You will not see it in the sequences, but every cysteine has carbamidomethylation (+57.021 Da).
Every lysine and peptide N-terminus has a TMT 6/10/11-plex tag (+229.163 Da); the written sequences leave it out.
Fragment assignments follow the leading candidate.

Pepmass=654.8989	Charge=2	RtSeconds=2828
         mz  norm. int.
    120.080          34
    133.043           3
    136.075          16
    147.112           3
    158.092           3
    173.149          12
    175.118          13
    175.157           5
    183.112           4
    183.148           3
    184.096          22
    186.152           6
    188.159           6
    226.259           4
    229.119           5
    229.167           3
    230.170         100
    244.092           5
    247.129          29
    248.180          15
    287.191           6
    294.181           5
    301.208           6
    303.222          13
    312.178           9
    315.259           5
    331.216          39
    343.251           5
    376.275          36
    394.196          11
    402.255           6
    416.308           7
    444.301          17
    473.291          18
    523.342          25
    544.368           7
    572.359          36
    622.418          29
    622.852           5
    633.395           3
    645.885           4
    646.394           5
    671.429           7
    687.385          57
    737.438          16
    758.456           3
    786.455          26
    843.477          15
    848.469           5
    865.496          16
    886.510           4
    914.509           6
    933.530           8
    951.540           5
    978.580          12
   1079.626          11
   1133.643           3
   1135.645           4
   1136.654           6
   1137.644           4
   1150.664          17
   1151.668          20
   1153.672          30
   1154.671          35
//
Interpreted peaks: 376.28 is y1 +K | 523.34 is y2 +F | 737.44 is y4 +DV | 865.50 is y5 +Q | 978.58 is y6 +I | 331.22 is b1 +T | 444.30 is b2 +I | 572.36 is b3 +Q | 687.39 is b4 +D | 786.46 is b5 +V | 933.53 is b6 +F | 848.47 is y5-NH3 | 303.22 is a1 | 416.31 is a2 | 544.37 is a3 | 758.46 is a5 | 244.09 is int(QD) | 120.08 is F immonium | 230.17 is whole tag
Interpretation: TIQDVFK
Confidence: 99%
Lower-ranked matches: none found
Calculated mass: 1307.7855 Da
Error: -1.7 ppm
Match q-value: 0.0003
Protein: Germinal-center associated nuclear protein (MCM3AP, O60318)
Protein's organism: Homo sapiens
Neutral mass: 1307.783 Da
Stretches of unproven order: none

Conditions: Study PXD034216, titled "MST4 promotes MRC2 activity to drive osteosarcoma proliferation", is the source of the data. Taxon: Homo sapiens. Sample details: strain: SaOS-2; material: osteosarcoma cells; tmt mix: MST4 overexpression and empty vector control, three replicates each. Enzymatic digestion was performed using trypsin. These are HCD spectra acquired on Orbitrap Fusion.